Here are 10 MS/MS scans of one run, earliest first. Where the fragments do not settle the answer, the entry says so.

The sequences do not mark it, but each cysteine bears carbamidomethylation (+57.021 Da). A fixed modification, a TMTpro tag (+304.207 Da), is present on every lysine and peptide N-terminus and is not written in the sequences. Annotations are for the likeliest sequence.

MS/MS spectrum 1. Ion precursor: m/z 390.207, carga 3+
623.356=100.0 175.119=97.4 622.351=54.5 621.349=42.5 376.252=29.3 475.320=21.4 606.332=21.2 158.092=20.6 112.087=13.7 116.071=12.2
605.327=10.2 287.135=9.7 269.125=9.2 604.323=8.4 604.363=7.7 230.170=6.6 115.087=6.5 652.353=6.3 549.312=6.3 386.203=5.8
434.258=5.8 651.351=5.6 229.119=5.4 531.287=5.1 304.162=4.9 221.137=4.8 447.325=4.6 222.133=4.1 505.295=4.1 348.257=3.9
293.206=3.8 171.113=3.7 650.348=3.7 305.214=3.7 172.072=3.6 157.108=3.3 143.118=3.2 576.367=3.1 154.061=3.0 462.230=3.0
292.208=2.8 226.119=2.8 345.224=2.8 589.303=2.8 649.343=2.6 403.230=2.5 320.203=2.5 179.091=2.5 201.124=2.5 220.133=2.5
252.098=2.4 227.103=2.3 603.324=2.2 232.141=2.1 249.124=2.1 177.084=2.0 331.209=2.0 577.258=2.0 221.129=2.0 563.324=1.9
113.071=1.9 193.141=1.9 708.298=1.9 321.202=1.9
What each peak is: 175.119 (y1), 158.092 (y1-NH3), 112.087 (imm R-NH3), 287.135 (y2-NH3), 304.162 (y2), 305.214 (intact tag), 157.108 (y1-H2O), 462.230 (y4), 577.258 (y5), 708.298 (y6)
Leading candidate: RMDASER (0.85); else another sequence or form (0.15)
Calculated mass: 1167.5991 Da | Explained intensity: 26% | Bonds covered: 5 of 6

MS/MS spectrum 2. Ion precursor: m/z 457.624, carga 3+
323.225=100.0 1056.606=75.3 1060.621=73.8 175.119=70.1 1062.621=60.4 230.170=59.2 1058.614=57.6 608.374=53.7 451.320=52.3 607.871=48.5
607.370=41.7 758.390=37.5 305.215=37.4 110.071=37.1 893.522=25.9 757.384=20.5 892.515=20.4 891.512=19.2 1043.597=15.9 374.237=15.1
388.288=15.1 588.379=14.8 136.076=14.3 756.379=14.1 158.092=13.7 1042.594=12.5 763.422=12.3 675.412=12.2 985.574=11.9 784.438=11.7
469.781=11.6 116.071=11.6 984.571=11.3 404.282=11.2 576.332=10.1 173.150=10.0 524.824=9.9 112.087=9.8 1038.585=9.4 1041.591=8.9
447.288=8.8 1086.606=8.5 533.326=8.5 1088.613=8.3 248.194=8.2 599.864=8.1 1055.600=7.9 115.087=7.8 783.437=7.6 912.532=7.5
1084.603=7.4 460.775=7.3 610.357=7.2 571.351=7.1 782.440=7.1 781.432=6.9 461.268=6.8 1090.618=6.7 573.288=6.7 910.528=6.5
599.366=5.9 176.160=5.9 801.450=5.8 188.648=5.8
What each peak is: no ion series assigned
Leading candidate: unassigned

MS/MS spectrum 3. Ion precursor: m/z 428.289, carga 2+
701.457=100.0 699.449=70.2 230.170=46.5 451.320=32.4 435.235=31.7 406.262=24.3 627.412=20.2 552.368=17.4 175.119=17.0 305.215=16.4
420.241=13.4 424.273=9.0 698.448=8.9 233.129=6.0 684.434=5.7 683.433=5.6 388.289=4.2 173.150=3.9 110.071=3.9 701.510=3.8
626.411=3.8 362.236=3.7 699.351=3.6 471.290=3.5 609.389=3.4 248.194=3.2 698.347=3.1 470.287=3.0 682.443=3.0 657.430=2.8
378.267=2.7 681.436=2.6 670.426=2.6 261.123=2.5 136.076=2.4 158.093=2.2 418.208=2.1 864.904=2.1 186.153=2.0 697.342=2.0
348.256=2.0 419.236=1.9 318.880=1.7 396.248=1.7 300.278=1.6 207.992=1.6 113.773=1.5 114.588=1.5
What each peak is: no ion series assigned
Leading candidate: no peptide assigned

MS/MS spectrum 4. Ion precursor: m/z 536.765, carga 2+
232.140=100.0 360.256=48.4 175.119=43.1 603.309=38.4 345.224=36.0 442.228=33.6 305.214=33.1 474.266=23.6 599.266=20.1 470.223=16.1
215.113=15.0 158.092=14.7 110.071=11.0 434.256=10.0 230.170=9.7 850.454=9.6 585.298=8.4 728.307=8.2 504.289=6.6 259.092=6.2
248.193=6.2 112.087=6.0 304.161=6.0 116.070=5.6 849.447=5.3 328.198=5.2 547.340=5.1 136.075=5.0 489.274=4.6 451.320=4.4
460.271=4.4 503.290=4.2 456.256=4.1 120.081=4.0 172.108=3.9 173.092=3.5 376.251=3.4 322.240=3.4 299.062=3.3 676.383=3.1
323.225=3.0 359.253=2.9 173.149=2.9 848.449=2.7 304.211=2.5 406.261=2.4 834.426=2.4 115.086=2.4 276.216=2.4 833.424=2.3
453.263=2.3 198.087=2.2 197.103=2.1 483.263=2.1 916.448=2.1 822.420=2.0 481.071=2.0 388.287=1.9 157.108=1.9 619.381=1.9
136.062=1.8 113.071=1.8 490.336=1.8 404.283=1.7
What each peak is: no ion series assigned
Leading candidate: unidentified

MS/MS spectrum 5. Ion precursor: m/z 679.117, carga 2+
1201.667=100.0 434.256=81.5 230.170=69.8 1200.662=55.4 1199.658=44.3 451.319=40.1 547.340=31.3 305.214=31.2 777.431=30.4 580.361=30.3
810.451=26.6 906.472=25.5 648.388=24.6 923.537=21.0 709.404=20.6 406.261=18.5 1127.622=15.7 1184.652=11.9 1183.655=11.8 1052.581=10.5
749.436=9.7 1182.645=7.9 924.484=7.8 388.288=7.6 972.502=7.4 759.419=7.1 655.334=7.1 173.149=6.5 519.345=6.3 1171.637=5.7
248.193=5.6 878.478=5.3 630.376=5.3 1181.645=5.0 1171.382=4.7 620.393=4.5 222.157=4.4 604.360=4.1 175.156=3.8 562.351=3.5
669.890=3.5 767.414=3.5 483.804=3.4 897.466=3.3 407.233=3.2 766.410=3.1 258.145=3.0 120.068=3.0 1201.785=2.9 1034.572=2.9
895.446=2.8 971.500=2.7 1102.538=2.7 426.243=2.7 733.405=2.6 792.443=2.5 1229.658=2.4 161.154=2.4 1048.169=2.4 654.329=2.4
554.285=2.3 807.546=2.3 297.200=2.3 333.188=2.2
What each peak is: no ion series assigned
Leading candidate: unidentified

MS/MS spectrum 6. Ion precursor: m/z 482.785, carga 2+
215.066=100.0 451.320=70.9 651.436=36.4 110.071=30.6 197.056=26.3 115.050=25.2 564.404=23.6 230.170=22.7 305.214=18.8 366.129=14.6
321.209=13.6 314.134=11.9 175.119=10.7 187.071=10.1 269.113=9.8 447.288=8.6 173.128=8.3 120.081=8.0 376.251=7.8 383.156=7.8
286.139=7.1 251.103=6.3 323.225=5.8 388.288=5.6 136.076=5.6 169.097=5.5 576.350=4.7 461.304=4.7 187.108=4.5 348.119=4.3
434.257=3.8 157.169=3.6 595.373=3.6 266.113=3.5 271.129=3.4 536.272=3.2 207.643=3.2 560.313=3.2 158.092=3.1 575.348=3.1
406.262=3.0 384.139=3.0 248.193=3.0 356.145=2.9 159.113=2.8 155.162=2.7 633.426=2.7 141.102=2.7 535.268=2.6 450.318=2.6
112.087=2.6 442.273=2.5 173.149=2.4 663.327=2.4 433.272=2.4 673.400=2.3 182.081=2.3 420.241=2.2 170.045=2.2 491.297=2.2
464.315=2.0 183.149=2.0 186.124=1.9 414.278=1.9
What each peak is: no ion series assigned
Leading candidate: no reliable match

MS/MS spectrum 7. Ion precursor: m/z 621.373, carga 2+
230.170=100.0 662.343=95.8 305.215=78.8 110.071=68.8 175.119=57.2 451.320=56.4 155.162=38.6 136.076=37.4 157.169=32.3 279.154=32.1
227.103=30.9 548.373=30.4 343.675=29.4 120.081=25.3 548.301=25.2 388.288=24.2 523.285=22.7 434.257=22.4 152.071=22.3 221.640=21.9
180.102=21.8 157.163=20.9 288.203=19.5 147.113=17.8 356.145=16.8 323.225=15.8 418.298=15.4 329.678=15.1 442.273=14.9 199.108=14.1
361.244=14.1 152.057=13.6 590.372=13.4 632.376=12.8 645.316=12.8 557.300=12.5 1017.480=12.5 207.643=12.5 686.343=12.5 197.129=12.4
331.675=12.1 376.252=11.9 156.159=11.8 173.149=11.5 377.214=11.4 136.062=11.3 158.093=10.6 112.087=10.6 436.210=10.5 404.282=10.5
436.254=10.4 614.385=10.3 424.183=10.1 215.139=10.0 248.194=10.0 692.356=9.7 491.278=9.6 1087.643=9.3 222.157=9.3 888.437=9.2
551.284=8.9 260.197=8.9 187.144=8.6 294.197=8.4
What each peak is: no ion series assigned
Leading candidate: not identified

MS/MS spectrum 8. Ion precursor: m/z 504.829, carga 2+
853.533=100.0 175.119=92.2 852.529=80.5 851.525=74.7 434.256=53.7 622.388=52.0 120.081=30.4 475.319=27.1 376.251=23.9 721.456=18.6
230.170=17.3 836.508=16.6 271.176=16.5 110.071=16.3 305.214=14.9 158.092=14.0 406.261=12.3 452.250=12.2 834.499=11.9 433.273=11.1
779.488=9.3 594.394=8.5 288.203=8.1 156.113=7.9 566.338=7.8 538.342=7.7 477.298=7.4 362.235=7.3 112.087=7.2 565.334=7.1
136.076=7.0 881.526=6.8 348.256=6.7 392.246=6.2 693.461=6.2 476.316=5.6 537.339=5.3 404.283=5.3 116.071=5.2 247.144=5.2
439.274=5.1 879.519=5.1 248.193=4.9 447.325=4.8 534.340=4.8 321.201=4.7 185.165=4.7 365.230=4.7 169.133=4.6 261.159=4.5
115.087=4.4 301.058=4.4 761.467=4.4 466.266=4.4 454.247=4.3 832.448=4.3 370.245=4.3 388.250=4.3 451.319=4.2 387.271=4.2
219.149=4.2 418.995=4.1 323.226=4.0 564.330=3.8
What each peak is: no ion series assigned
Leading candidate: unidentified

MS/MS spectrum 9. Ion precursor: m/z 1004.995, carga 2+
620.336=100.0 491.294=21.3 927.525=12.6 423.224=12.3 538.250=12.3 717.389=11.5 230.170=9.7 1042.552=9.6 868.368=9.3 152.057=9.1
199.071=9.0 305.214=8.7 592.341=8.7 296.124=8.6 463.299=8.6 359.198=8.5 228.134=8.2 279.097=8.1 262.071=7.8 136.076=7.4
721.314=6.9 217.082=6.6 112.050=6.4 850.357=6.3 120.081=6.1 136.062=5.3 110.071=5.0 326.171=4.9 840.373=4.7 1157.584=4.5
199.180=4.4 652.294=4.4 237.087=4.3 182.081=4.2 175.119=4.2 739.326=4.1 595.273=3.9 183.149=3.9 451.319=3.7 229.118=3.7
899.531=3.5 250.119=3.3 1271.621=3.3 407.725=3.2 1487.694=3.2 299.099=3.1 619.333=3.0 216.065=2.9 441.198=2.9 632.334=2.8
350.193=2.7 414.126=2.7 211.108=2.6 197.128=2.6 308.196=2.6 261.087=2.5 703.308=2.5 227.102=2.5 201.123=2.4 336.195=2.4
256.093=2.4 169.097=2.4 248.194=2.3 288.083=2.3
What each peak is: no ion series assigned
Leading candidate: unidentified

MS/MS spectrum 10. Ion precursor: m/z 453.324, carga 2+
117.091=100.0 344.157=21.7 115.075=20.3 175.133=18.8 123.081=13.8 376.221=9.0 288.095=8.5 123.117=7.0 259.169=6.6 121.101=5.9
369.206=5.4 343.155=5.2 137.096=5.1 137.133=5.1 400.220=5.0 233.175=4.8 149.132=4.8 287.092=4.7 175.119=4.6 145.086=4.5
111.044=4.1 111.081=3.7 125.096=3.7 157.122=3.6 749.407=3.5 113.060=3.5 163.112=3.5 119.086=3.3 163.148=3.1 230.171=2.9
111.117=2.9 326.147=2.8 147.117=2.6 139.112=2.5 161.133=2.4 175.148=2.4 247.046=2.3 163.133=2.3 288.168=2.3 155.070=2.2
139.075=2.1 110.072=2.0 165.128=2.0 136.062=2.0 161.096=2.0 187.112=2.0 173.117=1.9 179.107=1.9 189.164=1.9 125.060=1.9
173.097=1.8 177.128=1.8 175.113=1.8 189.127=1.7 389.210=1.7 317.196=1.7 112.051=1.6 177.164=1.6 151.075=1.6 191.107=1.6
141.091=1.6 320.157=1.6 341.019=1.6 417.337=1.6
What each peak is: no ion series assigned
Leading candidate: unknown

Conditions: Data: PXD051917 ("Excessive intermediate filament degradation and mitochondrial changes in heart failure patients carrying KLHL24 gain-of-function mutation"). Sample: Homo sapiens. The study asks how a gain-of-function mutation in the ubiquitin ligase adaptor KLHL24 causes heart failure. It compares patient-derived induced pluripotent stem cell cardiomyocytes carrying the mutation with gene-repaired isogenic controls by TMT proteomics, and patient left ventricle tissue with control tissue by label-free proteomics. Digested with trypsin. MS/MS on Orbitrap Exploris 480, fragmentation by HCD.